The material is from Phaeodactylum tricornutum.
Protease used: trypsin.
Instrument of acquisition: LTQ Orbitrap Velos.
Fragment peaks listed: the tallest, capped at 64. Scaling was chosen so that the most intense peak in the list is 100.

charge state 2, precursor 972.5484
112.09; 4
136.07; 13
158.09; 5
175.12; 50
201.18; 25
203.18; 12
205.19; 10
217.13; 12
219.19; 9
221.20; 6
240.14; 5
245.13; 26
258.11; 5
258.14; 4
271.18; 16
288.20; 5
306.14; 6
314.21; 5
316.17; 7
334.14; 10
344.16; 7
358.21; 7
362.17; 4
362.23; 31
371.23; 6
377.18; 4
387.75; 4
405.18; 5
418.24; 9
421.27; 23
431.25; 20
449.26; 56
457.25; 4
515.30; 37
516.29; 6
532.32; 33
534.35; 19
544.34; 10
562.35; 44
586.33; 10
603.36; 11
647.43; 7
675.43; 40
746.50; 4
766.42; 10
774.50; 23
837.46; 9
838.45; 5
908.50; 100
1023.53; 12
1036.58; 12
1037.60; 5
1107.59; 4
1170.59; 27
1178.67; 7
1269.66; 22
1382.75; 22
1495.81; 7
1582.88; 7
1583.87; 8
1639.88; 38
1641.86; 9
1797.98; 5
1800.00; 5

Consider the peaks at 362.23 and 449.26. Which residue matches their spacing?
The difference is 87.03, which corresponds to serine (S), residue mass 87.03.

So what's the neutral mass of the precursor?
From (m/z − 1.00728) × 2 we get 1943.082 Da.

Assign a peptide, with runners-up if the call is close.
(+304.21)-GSILVFDAAYAPFIR
ID confidence: very high

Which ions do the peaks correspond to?
imm R-NH3 at 112.09, imm Y at 136.07, y1-NH3 at 158.09, y1 at 175.12, int PF-CO at 217.13, int PF at 245.13, int DAA at 258.11, y2-NH3 at 271.18, y2 at 288.20, int AAY at 306.14, int SIL at 314.21, int APF at 316.17, int FDA at 334.14, int PFI at 358.21, int VFD at 362.17, b1 at 362.23, int AAYA at 377.18, int FDAA at 405.18, y3-NH3 at 418.24, a2 at 421.27, b2-H2O at 431.25, b2 at 449.26, y4-NH3 at 515.30, y4 at 532.32, a3 at 534.35, b3-H2O at 544.34, b3 at 562.35, y5-NH3 at 586.33, y5 at 603.36, a4 at 647.43, b4 at 675.43, a5 at 746.50, y6 at 766.42, b5 at 774.50, y7 at 837.46, y8 at 908.50, y9 at 1023.53, b7 at 1036.58, y10 at 1170.59, b9 at 1178.67, y11 at 1269.66, y12 at 1382.75, y13 at 1495.81, y14 at 1582.88, y14 iso1 at 1583.87